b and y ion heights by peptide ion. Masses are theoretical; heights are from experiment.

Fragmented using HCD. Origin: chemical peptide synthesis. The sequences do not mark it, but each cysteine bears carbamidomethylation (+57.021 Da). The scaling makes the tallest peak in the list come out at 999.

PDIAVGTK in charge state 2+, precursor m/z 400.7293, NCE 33
• 147.113 (529) [y(1)]
• 213.087 (999) [b(2)]
• 248.160 (230) [y(2)]
• 305.182 (759) [y(3)]
• 326.171 (240) [b(3)]
• 397.208 (160) [b(4)]
• 404.250 (589) [y(4)]
• 475.287 (679) [y(5)]
• 588.372 (500) [y(6)]
• 703.398 (979) [y(7)]

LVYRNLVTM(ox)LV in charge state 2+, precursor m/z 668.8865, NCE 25
• 118.086 (20) [y(1)]
• 213.160 (120) [b(2)]
• 231.170 (430) [y(2)]
• 378.206 (220) [y(3)]
• 380.229 (20) [b(6)(2+)]
• 429.763 (40) [b(7)(2+)]
• 479.253 (410) [y(4)]
• 480.287 (150) [b(8)(2+)]
• 481.279 (60) [y(8)(2+)]
• 532.324 (50) [b(4)]
• 553.805 (739) [b(9)(2+)]
• 562.810 (10) [y(9)(2+)]
• 578.322 (80) [y(5)]
• 610.347 (260) [b(10)(2+)]
• 646.367 (70) [b(5)]
• 759.451 (200) [b(6)]
• 858.520 (999) [b(7)]
• 959.567 (330) [b(8)]
• 961.550 (30) [y(8)]
• 1106.603 (709) [b(9)]
• 1124.613 (150) [y(9)]
• 1219.687 (70) [b(10)]

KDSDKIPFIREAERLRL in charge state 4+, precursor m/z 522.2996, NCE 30
• 132.102 (45) [y(1)]
• 244.129 (45) [b(2)]
• 446.188 (45) [b(4)]
• 467.277 (91) [y(11)(3+)]
• 504.972 (45) [y(12)(3+)]
• 547.670 (272) [y(13)(3+)]
• 586.012 (45) [y(14)(3+)]
• 615.023 (500) [y(15)(3+)]
• 653.365 (999) [y(16)(3+)]
• 700.412 (136) [y(11)(2+)]

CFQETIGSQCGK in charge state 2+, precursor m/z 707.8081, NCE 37
• 147.113 (130) [y(1)]
• 204.134 (210) [y(2)]
• 308.106 (380) [b(2)]
• 364.165 (749) [y(3)]
• 436.165 (380) [b(3)]
• 492.223 (140) [y(4)]
• 565.208 (50) [b(4)]
• 579.255 (260) [y(5)]
• 636.277 (999) [y(6)]
• 749.361 (340) [y(7)]
• 850.409 (290) [y(8)]
• 979.451 (200) [y(9)]
• 1107.510 (70) [y(10)]

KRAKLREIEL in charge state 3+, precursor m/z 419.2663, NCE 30
• 132.102 (230) [y(1)]
• 285.203 (10) [b(2)]
• 356.240 (20) [b(3)]
• 377.264 (30) [b(6)(2+)]
• 441.785 (240) [b(7)(2+)]
• 484.335 (260) [b(4)]
• 498.327 (200) [b(8)(2+)]
• 562.849 (999) [b(9)(2+)]
• 659.372 (20) [y(5)]